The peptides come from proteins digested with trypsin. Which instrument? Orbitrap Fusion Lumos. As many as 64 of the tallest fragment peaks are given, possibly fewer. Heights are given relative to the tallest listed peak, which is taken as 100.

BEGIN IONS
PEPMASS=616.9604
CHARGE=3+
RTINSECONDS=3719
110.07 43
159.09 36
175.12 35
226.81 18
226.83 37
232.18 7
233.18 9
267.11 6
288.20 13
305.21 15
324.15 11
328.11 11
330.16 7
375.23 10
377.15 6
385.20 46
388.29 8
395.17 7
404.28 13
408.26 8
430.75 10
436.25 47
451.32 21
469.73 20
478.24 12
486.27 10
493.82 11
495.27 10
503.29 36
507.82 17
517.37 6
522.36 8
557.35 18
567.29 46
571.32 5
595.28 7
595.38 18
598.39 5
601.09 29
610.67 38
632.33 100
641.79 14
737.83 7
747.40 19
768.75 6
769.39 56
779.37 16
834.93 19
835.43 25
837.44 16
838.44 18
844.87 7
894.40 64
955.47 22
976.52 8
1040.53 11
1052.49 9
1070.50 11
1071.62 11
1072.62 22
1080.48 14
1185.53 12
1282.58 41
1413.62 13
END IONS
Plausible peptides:
1. [TMTpro]-MMPDDWHEQLSR | 99%
Share of listed intensity explained: 62%
Bonds covered: 10 of 11
Fragment assignments: 175.12 [y1], 375.23 [y3], 503.29 [y4], 632.33 [y5], 769.39 [y6], 385.20 [y6++], 955.47 [y7], 478.24 [y7++], 1070.50 [y8], 1185.53 [y9], 1282.58 [y10], 641.79 [y10++], 1413.62 [y11], 436.25 [b1], 567.29 [b2], 779.37 [b4], 894.40 [b5], 1080.48 [b6], 737.83 [b9++], 486.27 [y4-NH3], 469.73 [y7-NH3++], 1052.49 [y8-H2O], 408.26 [a1], 267.11 [internal HE], 324.15 [internal WH], 328.11 [internal PDD], 377.15 [internal HEQ-H2O], 395.17 [internal HEQ], 110.07 [imm(H)], 159.09 [imm(W)], 305.21 [cleaved tag]